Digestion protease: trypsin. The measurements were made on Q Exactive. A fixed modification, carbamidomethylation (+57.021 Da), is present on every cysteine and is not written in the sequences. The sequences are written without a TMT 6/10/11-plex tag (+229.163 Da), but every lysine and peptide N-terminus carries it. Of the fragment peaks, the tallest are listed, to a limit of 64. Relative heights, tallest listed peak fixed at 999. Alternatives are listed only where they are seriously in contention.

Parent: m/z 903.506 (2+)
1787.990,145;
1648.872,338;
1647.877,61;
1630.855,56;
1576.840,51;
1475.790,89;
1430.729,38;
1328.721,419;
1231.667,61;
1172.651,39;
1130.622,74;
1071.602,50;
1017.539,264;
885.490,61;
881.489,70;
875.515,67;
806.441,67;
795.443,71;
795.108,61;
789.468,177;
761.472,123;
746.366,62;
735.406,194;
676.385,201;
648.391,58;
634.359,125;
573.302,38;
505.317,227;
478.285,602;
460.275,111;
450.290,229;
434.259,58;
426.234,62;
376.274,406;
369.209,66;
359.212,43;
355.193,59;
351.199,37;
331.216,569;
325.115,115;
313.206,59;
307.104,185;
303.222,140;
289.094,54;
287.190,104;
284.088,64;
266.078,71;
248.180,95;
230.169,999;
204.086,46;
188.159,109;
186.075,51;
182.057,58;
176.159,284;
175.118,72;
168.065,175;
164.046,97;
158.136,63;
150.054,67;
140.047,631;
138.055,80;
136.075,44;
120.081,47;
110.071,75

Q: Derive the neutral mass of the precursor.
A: From (m/z − 1.00728) × 2 we get 1804.997 Da.

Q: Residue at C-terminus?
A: Lysine (K)

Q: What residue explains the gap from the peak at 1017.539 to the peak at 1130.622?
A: Between the peaks lies a gap of 113.083, matching leucine or isoleucine (L/I), for which the residue mass is 113.084.

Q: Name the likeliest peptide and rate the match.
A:
#1 TFPTLNPATEEK (99%)

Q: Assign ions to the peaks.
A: immonium F 120.081; intact tag 230.169; a1 303.222; b1 331.216; y1 376.274; internal PTLN 426.234; a2 450.290; b2-H2O 460.275; b2 478.285; y2 505.317; y3 634.359; a4 648.391; b4 676.385; y4 735.406; a5 761.472; b5 789.468; y5 806.441; y7 1017.539; b8 1071.602; y8 1130.622; b9 1172.651; y9 1231.667; y10 1328.721; b11 1430.729; y11 1475.790

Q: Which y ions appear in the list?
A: y1, y2, y3, y4, y5, y7, y8, y9, y10 and y11.

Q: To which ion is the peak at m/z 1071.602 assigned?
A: The signal at m/z 1071.602 is annotated b8: the first 8 residues (TFPTLNPA), charge 1+.